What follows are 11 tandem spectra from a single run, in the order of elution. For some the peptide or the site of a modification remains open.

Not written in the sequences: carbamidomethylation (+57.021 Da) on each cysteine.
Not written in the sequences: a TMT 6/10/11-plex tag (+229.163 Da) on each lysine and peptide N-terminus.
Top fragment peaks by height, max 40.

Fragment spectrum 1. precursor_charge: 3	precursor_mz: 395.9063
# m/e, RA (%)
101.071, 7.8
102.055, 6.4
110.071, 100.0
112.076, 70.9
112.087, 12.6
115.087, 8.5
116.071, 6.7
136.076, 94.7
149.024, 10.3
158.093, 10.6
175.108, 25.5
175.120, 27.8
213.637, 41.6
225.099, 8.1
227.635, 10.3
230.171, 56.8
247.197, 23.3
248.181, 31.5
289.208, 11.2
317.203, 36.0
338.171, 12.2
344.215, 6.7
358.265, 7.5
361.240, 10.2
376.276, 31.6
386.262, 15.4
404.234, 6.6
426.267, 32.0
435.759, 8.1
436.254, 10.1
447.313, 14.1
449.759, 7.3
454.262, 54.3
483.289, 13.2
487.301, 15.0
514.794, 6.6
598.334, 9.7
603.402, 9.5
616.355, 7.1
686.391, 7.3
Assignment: NRAQAQLR
How sure: 90%
Chemical formula: C46[13C]4H89N18[15N]O14 | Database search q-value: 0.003
Identified fragments: 175.12: y1+, 487.30: y4+, 686.39: y6+, 344.22: b1+, 449.76: b6++, 158.09: y1-NH3+, 598.33: y5-NH3+, 483.29: b2-NH3+, 101.07: imm Q, 112.09: imm R-NH3, 230.17: intact tag

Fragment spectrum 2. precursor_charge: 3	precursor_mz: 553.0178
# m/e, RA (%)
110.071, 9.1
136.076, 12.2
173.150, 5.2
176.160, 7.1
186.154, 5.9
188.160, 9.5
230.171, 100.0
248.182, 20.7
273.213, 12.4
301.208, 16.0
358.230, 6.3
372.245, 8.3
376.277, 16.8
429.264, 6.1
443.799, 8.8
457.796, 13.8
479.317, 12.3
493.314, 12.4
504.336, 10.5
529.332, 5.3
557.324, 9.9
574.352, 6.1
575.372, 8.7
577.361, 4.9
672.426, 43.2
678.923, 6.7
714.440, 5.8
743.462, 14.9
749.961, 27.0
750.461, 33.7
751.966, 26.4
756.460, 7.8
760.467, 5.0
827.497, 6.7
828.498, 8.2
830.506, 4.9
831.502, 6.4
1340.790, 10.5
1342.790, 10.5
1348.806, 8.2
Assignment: AAGQKAPAQK
How sure: 99%
Chemical formula: C65[13C]12H132N17[15N]3O19 | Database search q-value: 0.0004
Identified fragments: 376.28: y1+, 504.34: y2+, 575.37: y3+, 672.43: y4+, 743.46: y5+, 678.92: y9++, 301.21: b1+, 372.25: b2+, 429.26: b3+, 557.32: b4+, 457.80: b5++, 493.31: b6++, 577.36: b8++, 273.21: a1+, 529.33: a4+, 230.17: intact tag

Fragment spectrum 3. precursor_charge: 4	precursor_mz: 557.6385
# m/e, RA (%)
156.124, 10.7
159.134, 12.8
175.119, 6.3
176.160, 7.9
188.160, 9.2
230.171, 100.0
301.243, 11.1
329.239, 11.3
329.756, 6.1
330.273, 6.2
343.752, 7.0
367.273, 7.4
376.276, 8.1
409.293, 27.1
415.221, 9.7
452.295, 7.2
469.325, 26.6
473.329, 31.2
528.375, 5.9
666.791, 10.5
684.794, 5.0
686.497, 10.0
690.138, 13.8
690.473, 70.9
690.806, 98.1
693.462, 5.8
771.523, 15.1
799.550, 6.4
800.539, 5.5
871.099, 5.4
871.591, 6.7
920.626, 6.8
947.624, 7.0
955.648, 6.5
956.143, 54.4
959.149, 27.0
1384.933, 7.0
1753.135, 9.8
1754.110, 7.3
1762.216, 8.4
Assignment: VKPVKASKPK
How sure: 90%
Chemical formula: C90[13C]20H192N19[15N]5O22 | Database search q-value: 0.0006
Identified fragments: 376.28: y1+, 473.33: y2+, 771.52: y8++, 329.24: b1+, 686.50: b2+, 343.75: b2++, 690.47: b7-H2O++, 301.24: a1+, 528.38: internal VKA, 230.17: intact tag

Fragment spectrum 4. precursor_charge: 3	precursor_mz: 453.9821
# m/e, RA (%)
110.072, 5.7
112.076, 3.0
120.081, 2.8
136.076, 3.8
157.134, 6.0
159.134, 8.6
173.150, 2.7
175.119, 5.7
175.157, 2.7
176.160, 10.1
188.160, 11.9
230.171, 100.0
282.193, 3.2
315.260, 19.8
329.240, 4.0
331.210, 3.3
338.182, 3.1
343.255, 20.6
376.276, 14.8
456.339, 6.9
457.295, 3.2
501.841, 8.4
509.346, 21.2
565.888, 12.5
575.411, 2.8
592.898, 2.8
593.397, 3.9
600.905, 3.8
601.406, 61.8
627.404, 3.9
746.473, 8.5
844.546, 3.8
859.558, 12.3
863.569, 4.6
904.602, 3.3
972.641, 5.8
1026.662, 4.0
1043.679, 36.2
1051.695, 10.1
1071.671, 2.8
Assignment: LVAKGGK
How sure: 80%
Other possibilities: anything else (prob. 20%)
Identified fragments: 376.28: y1+, 509.35: y6++, 343.26: b1+, 315.26: a1+, 230.17: intact tag

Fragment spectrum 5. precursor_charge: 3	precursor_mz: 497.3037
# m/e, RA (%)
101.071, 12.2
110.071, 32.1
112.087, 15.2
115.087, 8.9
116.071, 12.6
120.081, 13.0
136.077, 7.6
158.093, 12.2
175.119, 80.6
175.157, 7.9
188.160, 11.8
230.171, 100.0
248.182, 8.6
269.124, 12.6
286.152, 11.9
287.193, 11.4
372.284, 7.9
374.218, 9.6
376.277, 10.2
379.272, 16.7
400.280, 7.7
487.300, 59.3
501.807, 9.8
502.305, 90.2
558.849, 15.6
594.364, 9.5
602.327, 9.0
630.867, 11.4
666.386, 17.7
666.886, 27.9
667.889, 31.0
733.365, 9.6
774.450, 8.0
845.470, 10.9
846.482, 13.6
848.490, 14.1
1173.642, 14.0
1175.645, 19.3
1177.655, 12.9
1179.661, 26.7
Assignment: GLKMDLAQR
How sure: 99%
Chemical formula: C59[13C]8H118N16[15N]2O17S | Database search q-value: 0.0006
Identified fragments: 175.12: y1+, 374.22: y3+, 487.30: y4+, 602.33: y5+, 733.37: y6+, 287.19: b1+, 400.28: b2+, 379.27: b3++, 502.31: b5++, 558.85: b6++, 594.36: b7++, 158.09: y1-NH3+, 286.15: y2-NH3+, 372.28: a2+, 101.07: imm Q, 112.09: imm R-NH3, 230.17: intact tag

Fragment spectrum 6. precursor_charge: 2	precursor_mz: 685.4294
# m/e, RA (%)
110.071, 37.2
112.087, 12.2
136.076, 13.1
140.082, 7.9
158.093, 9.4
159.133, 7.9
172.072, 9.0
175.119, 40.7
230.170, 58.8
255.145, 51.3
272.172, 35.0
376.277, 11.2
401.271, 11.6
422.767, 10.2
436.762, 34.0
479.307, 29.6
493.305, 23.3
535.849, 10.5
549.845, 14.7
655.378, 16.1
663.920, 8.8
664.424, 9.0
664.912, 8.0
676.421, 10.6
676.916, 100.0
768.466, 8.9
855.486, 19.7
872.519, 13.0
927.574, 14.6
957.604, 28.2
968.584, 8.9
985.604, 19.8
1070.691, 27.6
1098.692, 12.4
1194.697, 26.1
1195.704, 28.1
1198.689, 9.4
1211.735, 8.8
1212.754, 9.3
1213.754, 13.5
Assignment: GRTQLSLLPR
How sure: 99%
Chemical formula: C57[13C]4H109N18[15N]O16 | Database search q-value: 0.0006
Identified fragments: 175.12: y1+, 272.17: y2+, 872.52: b6+, 436.76: b6++, 985.60: b7+, 493.31: b7++, 1098.69: b8+, 549.85: b8++, 158.09: y1-NH3+, 255.15: y2-NH3+, 655.38: b4-NH3+, 768.47: b5-NH3+, 855.49: b6-NH3+, 968.58: b7-NH3+, 957.60: a7+, 1070.69: a8+, 676.42: parent-H2O++, 676.92: parent-NH3++, 112.09: imm R-NH3, 230.17: intact tag

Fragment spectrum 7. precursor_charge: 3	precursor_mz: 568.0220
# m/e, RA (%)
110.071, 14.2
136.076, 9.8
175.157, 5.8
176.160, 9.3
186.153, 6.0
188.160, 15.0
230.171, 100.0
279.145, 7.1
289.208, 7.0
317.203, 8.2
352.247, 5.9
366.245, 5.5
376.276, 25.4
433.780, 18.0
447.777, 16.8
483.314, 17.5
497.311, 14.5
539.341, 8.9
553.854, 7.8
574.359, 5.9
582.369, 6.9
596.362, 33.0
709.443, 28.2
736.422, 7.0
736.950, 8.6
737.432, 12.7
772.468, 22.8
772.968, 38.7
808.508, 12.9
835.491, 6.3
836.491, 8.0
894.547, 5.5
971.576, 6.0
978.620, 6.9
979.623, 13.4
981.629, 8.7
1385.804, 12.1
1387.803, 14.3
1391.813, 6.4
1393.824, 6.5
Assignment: SGKYVLGYK
How sure: 99%
Chemical formula: C72[13C]12H135N14[15N]3O19 | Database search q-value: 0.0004
Identified fragments: 376.28: y1+, 539.34: y2+, 596.36: y3+, 709.44: y4+, 808.51: y5+, 971.58: y6+, 317.20: b1+, 366.25: b3++, 894.55: b4+, 447.78: b4++, 497.31: b5++, 553.85: b6++, 582.37: b7++, 289.21: a1+, 136.08: imm Y, 230.17: intact tag

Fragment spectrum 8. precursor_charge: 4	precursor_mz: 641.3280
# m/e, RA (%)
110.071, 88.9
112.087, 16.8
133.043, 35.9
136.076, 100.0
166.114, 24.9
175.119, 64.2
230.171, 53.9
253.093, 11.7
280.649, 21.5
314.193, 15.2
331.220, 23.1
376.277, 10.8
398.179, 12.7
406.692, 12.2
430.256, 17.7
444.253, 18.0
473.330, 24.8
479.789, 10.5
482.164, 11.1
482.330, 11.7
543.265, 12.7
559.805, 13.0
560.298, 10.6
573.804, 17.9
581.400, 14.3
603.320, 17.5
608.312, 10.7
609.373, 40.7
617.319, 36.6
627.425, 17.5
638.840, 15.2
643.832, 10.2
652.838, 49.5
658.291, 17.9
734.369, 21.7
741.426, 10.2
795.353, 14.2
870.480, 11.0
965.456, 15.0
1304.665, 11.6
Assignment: LRVCEVCSAYLGLHDNDRR
How sure: 99%
Chemical formula: C104[13C]4H177N34[15N]O33S2 | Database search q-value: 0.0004
Identified fragments: 175.12: y1+, 331.22: y2+, 166.11: y2++, 280.65: y4++, 406.69: y6++, 444.25: b5++, 573.80: b7++, 617.32: b8++, 1304.67: b9+, 652.84: b9++, 734.37: b10++, 314.19: y2-NH3+, 543.27: y4-NH3+, 658.29: y5-NH3+, 795.35: y6-NH3+, 398.18: y6-NH3++, 965.46: y8-NH3+, 482.33: b2-NH3+, 581.40: b3-NH3+, 741.43: b4-NH3+, 870.48: b5-NH3+, 608.31: b8-H2O++, 643.83: b9-H2O++, 253.09: internal HD, 482.16: internal HDND, 110.07: imm H, 112.09: imm R-NH3, 133.04: imm C(cam), 136.08: imm Y, 230.17: intact tag

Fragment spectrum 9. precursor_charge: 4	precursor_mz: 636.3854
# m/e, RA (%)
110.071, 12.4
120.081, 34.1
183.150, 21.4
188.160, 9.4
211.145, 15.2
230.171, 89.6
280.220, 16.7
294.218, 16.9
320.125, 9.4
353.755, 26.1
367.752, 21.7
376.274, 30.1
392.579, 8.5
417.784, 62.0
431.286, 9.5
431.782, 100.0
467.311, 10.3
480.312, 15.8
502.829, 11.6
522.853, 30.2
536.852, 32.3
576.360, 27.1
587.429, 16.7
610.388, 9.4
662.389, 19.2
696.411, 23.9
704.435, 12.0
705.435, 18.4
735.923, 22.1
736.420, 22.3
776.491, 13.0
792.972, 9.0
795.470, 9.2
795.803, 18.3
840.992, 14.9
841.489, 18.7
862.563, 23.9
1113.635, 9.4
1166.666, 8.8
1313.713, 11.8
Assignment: KFQPLFGDFAAEKK
How sure: 99%
Chemical formula: C110[13C]16H196N22[15N]4O28 | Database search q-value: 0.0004
Identified fragments: 376.27: y1+, 467.31: y4++, 502.83: y5++, 576.36: y6++, 662.39: y8++, 735.92: y9++, 587.43: b1+, 294.22: b1++, 367.75: b2++, 862.56: b3+, 431.78: b3++, 480.31: b4++, 536.85: b5++, 610.39: b6++, 696.41: b8++, 840.99: b11++, 183.15: internal PL-CO, 211.15: internal PL, 320.13: internal FGD, 120.08: imm F, 230.17: intact tag, 736.42: y9++ isotope, 841.49: b11++ isotope

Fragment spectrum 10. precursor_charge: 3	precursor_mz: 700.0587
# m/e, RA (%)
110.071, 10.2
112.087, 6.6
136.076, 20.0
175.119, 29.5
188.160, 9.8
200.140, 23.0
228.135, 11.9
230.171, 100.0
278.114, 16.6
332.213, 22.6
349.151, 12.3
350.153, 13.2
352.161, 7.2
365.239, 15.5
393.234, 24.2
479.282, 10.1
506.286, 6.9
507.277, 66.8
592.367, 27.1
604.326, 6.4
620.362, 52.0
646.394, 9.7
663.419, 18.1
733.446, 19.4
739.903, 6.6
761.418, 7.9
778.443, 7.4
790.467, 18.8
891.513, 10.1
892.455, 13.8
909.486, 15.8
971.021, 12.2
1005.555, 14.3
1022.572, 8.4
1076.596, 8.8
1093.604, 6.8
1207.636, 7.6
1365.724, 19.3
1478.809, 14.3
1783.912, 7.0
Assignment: YNILGTNAIMDKMR
How sure: 99%
Chemical formula: C86[13C]8H158N22[15N]2O25S2 | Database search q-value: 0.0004
Identified fragments: 175.12: y1+, 663.42: y3+, 332.21: y3++, 778.44: y4+, 909.49: y5+, 1022.57: y6+, 1093.60: y7+, 604.33: y8++, 1365.72: y10+, 1478.81: y11+, 739.90: y11++, 393.23: b1+, 507.28: b2+, 620.36: b3+, 733.45: b4+, 790.47: b5+, 891.51: b6+, 1005.56: b7+, 1076.60: b8+, 646.39: y3-NH3+, 761.42: y4-NH3+, 892.46: y5-NH3+, 365.24: a1+, 479.28: a2+, 592.37: a3+, 200.14: internal NI-CO, 228.14: internal NI, 112.09: imm R-NH3, 136.08: imm Y, 230.17: intact tag

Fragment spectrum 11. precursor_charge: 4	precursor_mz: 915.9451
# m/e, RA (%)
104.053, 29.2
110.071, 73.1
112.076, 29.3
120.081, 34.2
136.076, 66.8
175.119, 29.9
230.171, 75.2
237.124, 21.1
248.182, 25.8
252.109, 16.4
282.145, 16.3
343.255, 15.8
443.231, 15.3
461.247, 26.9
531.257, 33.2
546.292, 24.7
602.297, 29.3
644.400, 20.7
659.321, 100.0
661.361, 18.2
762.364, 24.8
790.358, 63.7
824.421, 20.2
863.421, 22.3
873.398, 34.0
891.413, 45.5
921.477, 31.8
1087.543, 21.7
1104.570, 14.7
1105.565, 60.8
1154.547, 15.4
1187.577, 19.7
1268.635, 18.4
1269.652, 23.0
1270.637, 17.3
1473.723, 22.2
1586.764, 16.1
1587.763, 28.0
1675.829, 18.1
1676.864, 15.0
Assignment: DGEAGMTLTYDPTTAALHNGFYPSPYSIATNR
How sure: 90%
Chemical formula: C159[13C]4H243N40[15N]O53S | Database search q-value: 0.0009
Identified fragments: 175.12: y1+, 461.25: y4+, 661.36: y6+, 824.42: y7+, 921.48: y8+, 1105.57: y10+, 1268.64: y11+, 1586.76: y14+, 531.26: b3+, 602.30: b4+, 659.32: b5+, 790.36: b6+, 891.41: b7+, 443.23: y4-H2O+, 873.40: b7-H2O+, 1087.54: b9-H2O+, 762.36: a6+, 252.11: internal HN, 282.15: internal PSP, 104.05: imm M, 110.07: imm H, 120.08: imm F, 136.08: imm Y, 230.17: intact tag, 1587.76: y14+ isotope

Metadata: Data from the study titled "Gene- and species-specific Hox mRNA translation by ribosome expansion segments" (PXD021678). Sample species: Mus musculus. The study asks how a stem-loop in the 5' UTR of mouse Hoxa9 mRNA recruits ribosomes through rRNA expansion segment ES9S. RNA-protein complexes were pulled down with 4xS1m-aptamer fusion RNAs (Hoxa9 elements P3 and P4 in C3H/10T1/2 cell lysate; Hoxa9 IRES180 and an unrelated viral IRES in E11.5 embryo lysate) against an aptamer-only control, and quantified by TMT 6plex. Experimental condition: strain: C3H/10T1/2; material: cell lysate; extract: 4xS1m aptamer RNA pulldown, RNase A eluate. Peptides were generated by digestion with trypsin. Mass spectrometer: LTQ Orbitrap Elite. Fragmentation method: HCD.